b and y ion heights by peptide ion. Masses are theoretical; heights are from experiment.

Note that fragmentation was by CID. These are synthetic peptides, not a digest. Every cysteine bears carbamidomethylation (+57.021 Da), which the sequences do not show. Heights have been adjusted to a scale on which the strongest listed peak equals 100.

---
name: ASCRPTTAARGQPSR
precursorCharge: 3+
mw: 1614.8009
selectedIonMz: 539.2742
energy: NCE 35
mz: [159.076, 175.119, 180.106, 238.108, 262.151, 319.107, 337.158, 350.696, 359.204, 386.215, 387.682, 421.733, 423.200, 475.208, 487.262, 544.284, 565.280, 571.307, 572.261, 629.309, 649.358, 673.309, 677.836, 700.385, 721.352, 729.373, 771.422, 774.356, 845.393, 916.431, 1297.708]
i: [2, 15, 1, 1, 7, 3, 1, 1, 16, 5, 9, 6, 7, 20, 8, 6, 9, 100, 16, 25, 8, 9, 2, 26, 69, 11, 4, 1, 4, 6, 1]
annotation: ["b2", "y1", "y3++", "b4++", "y2", "b3", "b6++", "y6++", "y3", "y7++", "b7++", "y8++", "b8++", "b4", "y4", "y5", "b11++", "y11++", "b5", "b12++", "y12++", "b6", "b13++", "y6", "b14++", "y13++", "y7", "b7", "b8", "b9", "y12"]

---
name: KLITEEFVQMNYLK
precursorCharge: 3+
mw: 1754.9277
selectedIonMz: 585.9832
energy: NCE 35
mz: [212.134, 242.186, 260.197, 269.155, 293.184, 334.675, 355.270, 398.705, 423.260, 431.239, 448.239, 456.318, 480.774, 521.773, 537.303, 544.803, 610.323, 667.345, 668.344, 701.340, 714.403, 748.876, 757.882, 796.402, 805.418, 814.424, 861.472, 895.471, 960.540, 1042.539, 1088.599, 1171.582, 1219.639, 1300.624, 1333.682, 1496.745]
i: [1, 1, 6, 1, 1, 3, 8, 28, 7, 10, 22, 5, 32, 13, 25, 23, 15, 7, 57, 8, 18, 22, 2, 100, 39, 4, 53, 10, 23, 2, 4, 1, 1, 1, 1, 1]
annotation: ["y3++", "b2", "y2", "y4++", "b5++", "y5++", "b3", "y6++", "y3", "b7++", "y7++", "b4", "b8++", "y8++", "y4", "b9++", "b10++", "b11++", "y5", "y11++", "b6", "b12++", "y12++", "y6", "b13++", "y13++", "b7", "y7", "b8", "y8", "b9", "y9", "b10", "y10", "b11", "b12"]

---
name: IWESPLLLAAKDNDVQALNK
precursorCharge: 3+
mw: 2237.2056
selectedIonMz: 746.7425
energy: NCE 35
mz: [223.142, 261.156, 287.171, 300.171, 374.240, 394.219, 429.213, 445.277, 451.241, 516.245, 573.336, 611.863, 613.298, 643.839, 672.404, 700.381, 726.382, 726.398, 787.431, 813.465, 833.446, 839.466, 861.991, 897.475, 901.474, 905.507, 932.994, 952.550, 970.028, 989.536, 1016.501, 1023.587, 1046.557, 1094.625, 1144.596, 1215.633, 1222.719, 1286.670, 1337.746, 1512.838, 1566.816]
i: [1, 1, 1, 11, 1, 1, 2, 1, 1, 2, 2, 1, 1, 5, 2, 2, 1, 1, 1, 1, 1, 2, 12, 2, 2, 25, 1, 1, 100, 3, 1, 1, 1, 1, 1, 1, 1, 1, 1, 1, 1]
annotation: ["y4++", "y2", "y5++", "b2", "y3", "y7++", "b3", "y4", "y8++", "b4", "y5", "b11++", "b5", "y12++", "y6", "y13++", "b6", "b13++", "y7", "y15++", "b15++", "b7", "y16++", "b16++", "y8", "y17++", "b17++", "b8", "y18++", "b18++", "y9", "b9", "b19++", "b10", "y10", "y11", "b11", "y12", "b12", "y14", "b14"]

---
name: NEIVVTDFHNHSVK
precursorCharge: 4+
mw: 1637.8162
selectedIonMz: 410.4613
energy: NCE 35
mz: [147.113, 167.110, 241.130, 244.093, 246.181, 290.152, 292.661, 328.495, 333.213, 357.177, 361.191, 362.177, 395.200, 428.223, 434.725, 436.211, 456.245, 465.221, 470.272, 492.238, 498.244, 508.932, 528.261, 542.762, 555.314, 584.315, 585.283, 592.296, 641.831, 656.361, 697.328, 698.373, 721.374, 771.388, 868.442, 1055.516]
i: [2, 1, 1, 19, 1, 11, 1, 4, 4, 15, 26, 24, 28, 44, 17, 2, 19, 2, 2, 27, 3, 2, 1, 100, 7, 3, 1, 84, 11, 1, 1, 1, 2, 1, 1, 1]
annotation: ["y1", "y3++", "y6+++", "b2", "y2", "y7+++", "y5++", "y8+++", "y3", "b3", "y6++", "y9+++", "y10+++", "y11+++", "y7++", "b11+++", "b4", "b12+++", "y4", "y8++", "b13+++", "y13+++", "b9++", "y9++", "b5", "y5", "b10++", "y10++", "y11++", "b6", "b12++", "y12++", "y6", "b7", "y7", "b9"]

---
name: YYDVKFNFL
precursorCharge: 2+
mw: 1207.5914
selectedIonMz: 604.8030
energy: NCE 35
mz: [279.170, 327.134, 384.226, 393.213, 442.161, 465.721, 523.271, 539.256, 540.282, 541.229, 668.377, 669.324, 767.445, 816.393, 882.472, 930.436, 1045.535, 1077.504]
i: [7, 31, 1, 1, 20, 1, 2, 26, 8, 24, 22, 11, 15, 3, 100, 14, 4, 14]
annotation: ["y2", "b2", "y6++", "y3", "b3", "b7++", "y8++", "b8++", "y4", "b4", "y5", "b5", "y6", "b6", "y7", "b7", "y8", "b8"]

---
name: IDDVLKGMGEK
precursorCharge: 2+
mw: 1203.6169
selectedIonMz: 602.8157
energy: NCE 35
mz: [229.118, 261.123, 276.155, 325.171, 333.177, 342.700, 344.145, 371.211, 381.713, 431.247, 436.731, 443.214, 464.217, 465.242, 488.760, 521.239, 529.763, 546.274, 556.298, 649.334, 684.393, 741.414, 762.418, 861.486, 872.455, 929.476, 976.513, 1058.519, 1091.540]
i: [6, 1, 4, 1, 6, 2, 22, 1, 4, 1, 1, 17, 5, 2, 100, 48, 21, 42, 16, 33, 5, 2, 45, 12, 5, 2, 17, 15, 6]
annotation: ["b2", "y5++", "y2", "y6++", "y3", "b6++", "b3", "b7++", "y7++", "y8++", "b8++", "b4", "y4", "b9++", "y9++", "y5", "b10++", "y10++", "b5", "y6", "b6", "b7", "y7", "y8", "b8", "b9", "y9", "b10", "y10"]

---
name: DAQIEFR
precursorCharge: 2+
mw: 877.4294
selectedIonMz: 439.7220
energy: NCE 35
mz: [175.119, 187.071, 282.661, 315.130, 322.187, 346.690, 382.208, 428.214, 451.230, 557.257, 564.314, 692.373, 704.325, 763.410]
i: [5, 14, 1, 30, 24, 51, 5, 27, 60, 12, 100, 25, 3, 1]
annotation: ["y1", "b2", "y4++", "b3", "y2", "y5++", "y6++", "b4", "y3", "b5", "y4", "y5", "b6", "y6"]

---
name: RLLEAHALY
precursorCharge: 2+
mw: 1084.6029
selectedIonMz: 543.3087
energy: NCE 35
mz: [182.081, 252.134, 270.192, 287.653, 295.165, 352.174, 366.202, 383.277, 396.230, 408.716, 452.772, 465.258, 503.261, 512.319, 574.298, 583.356, 703.341, 720.415, 791.452, 816.425, 904.536, 929.509]
i: [2, 1, 1, 1, 6, 1, 1, 1, 100, 1, 66, 1, 2, 10, 4, 15, 1, 15, 16, 1, 1, 1]
annotation: ["y1", "y4++", "b2", "y5++", "y2", "y6++", "y3", "b3", "b7++", "y7++", "b8++", "y8++", "y4", "b4", "y5", "b5", "y6", "b6", "b7", "y7", "b8", "y8"]

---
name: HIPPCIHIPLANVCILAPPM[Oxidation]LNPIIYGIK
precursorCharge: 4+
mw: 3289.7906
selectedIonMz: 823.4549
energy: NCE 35
mz: [251.150, 260.197, 303.147, 317.218, 323.509, 348.203, 393.555, 402.255, 417.234, 428.218, 445.256, 455.248, 459.276, 480.282, 484.760, 488.271, 533.287, 541.615, 589.829, 593.366, 605.286, 625.347, 637.862, 682.369, 686.389, 705.385, 706.450, 718.370, 721.907, 731.903, 754.397, 792.091, 803.503, 811.918, 834.992, 858.483, 862.457, 900.151, 917.545, 925.002, 937.846, 964.541, 968.513, 981.872, 992.200, 1009.047, 1011.208, 1014.223, 1030.630, 1048.902, 1051.918, 1057.081, 1057.574, 1065.566, 1113.623, 1131.091, 1162.149, 1177.665, 1178.650, 1187.633, 1218.692, 1244.655, 1249.687, 1274.718, 1293.181, 1349.723, 1363.730, 1371.771, 1406.265, 1442.808, 1462.799, 1487.797, 1555.892]
i: [1, 1, 1, 1, 1, 1, 1, 1, 1, 1, 1, 1, 1, 1, 1, 3, 1, 1, 1, 1, 1, 2, 1, 3, 100, 1, 1, 1, 6, 4, 1, 2, 4, 9, 1, 1, 1, 1, 1, 9, 1, 1, 1, 1, 2, 2, 1, 1, 2, 2, 1, 1, 1, 1, 1, 1, 1, 1, 1, 1, 1, 1, 1, 1, 1, 1, 1, 19, 1, 1, 1, 1, 1]
annotation: ["b2", "y2", "b5++", "y3", "b8+++", "b3", "b10+++", "y7++", "b11+++", "b7++", "b4", "b12+++", "y8++", "y4", "b8++", "b13+++", "b9++", "b14+++", "b10++", "y5", "b5", "b11++", "y11++", "b12++", "y12++", "b19+++", "y6", "b6", "y13++", "b13++", "b20+++", "b21+++", "y7", "b14++", "y15++", "y23+++", "b23+++", "b24+++", "y8", "b16++", "b25+++", "y17++", "b8", "y26+++", "b26+++", "b18++", "b27+++", "y27+++", "y9", "b28+++", "y28+++", "y19++", "b19++", "b9", "y20++", "b20++", "y21++", "y10", "b10", "b21++", "y22++", "b22++", "b11", "y11", "b23++", "b24++", "b12", "y12", "b25++", "y13", "b13", "b26++", "y14"]

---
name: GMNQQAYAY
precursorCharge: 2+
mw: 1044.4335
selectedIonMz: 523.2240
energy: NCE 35
mz: [182.081, 189.069, 253.118, 303.112, 416.182, 431.171, 487.219, 559.229, 615.277, 630.266, 743.336, 793.330, 857.379, 864.367, 988.419]
i: [100, 1, 44, 2, 48, 17, 42, 32, 25, 37, 1, 54, 2, 81, 1]
annotation: ["y1", "b2", "y2", "b3", "y3", "b4", "y4", "b5", "y5", "b6", "y6", "b7", "y7", "b8", "y8"]